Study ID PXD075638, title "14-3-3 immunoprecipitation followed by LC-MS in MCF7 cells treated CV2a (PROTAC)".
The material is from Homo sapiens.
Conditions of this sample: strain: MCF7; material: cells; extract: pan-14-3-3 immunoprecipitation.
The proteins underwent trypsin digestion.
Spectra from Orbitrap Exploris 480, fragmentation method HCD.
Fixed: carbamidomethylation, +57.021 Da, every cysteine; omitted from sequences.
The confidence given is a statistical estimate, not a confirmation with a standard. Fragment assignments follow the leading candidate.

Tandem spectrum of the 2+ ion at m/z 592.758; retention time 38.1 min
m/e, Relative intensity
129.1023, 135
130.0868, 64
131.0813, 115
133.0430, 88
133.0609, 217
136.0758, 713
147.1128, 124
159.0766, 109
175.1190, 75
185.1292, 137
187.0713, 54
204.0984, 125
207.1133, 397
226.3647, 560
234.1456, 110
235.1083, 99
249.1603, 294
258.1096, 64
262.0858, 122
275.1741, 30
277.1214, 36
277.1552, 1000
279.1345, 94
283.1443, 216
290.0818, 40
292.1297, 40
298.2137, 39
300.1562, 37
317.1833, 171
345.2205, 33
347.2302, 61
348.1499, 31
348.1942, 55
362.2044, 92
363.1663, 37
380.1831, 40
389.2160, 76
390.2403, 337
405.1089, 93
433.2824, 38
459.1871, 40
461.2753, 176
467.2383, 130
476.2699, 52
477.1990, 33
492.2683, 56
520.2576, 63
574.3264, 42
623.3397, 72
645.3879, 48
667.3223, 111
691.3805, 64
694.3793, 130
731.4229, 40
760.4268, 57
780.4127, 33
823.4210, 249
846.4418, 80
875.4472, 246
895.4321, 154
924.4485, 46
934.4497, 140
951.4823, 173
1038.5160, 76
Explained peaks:
y1 +K	147.11
y2 +Q	275.17
y4 +GG	389.22
y5 +M	520.26
y6 +F	667.32
y7 +L	780.41
y8 +D	895.43
b2 +CE	290.08
b3 +D	405.11
y1-18	129.10
y1-17	130.09
a1	133.04
a2	262.09
Likeliest peptide: CEDLFMGGQK (prob. 90%)
Modifications: only the fixed ones
Theoretical neutral mass: 1183.5002 Da
Explained intensity: 13%
Bonds covered: 7 of 9
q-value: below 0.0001